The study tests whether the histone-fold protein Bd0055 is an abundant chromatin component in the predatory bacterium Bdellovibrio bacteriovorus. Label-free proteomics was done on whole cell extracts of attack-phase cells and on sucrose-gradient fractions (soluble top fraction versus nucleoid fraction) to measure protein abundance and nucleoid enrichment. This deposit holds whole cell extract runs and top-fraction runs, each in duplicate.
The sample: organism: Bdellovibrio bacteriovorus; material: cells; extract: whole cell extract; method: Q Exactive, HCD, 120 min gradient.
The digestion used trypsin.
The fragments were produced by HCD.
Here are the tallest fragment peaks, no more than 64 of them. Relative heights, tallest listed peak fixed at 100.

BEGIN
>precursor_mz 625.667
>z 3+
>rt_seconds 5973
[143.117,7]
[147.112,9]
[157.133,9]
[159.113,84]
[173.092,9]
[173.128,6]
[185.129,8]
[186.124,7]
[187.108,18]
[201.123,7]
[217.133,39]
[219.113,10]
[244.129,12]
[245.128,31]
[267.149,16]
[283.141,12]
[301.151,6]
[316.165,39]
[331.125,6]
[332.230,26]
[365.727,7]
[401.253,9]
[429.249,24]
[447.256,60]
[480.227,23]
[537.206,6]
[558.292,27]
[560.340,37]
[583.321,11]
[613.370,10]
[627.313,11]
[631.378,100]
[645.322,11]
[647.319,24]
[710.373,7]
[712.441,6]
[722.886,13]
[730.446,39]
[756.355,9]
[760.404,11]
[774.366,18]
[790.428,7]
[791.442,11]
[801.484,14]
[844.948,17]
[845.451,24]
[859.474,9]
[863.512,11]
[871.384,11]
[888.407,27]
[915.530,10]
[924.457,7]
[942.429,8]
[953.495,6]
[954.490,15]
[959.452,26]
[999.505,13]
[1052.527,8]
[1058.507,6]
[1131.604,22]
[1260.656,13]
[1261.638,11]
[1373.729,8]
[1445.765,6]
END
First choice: SVPFALESENAVALN[Deamidated]GKK - 99%
Modifications: deamidation on N15
Bonds covered: 12 of 17
Source protein: Cell wall surface anchor family protein (B9G79_04875, A0A1Z3N669)
Position in protein: 161-178
Organism: Bdellovibrio bacteriovorus
Peak identities:
y(1): 147.11
internal AL-CO: 157.13
a(2): 159.11
internal AL: 185.13
internal GK: 186.12
b(2): 187.11
internal PF-CO: 217.13
internal FA: 219.11
internal PF: 245.13
internal N[Deamidated]GK: 301.15
internal PFA: 316.17
internal SEN: 331.13
y(3): 332.23
y(7)^2+: 365.73
y(4)-H2O: 429.25
y(4): 447.26
internal PFALE: 558.29
y(5): 560.34
y(6): 631.38
internal PFALES: 645.32
y(14)^2+: 722.89
y(7): 730.45
y(8): 801.48
y(16)^2+: 844.95
y(16)^2+ 13C: 845.45
y(9): 915.53
y(11): 1131.60
y(13): 1373.73